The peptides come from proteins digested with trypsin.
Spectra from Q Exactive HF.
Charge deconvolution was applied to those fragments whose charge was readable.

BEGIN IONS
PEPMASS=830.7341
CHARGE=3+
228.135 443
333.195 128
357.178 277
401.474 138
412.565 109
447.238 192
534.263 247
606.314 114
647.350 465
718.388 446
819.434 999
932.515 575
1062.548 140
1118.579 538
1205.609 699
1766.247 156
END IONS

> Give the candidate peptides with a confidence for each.
#1 LNEFGFTETM(ox)VSGEITALSGGWK, 0.99

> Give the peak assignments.
819.43 y8, 1205.61 y12, 932.52 y9, 1118.58 y11, 647.35 y6, 718.39 y7, 228.14 b2, 357.18 b3, 534.26 y5, 447.24 y4, 333.20 y2

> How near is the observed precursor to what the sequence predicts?
Computed m/z 830.7334, giving +0.8 ppm error.

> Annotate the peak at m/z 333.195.
The annotation at m/z 333.195 is y2, which stands for the last 2 residues (WK), charge 1+.

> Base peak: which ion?
The ion observed at m/z 819.434 is y8. It represents the last 8 residues (TALSGGWK), charge 1+.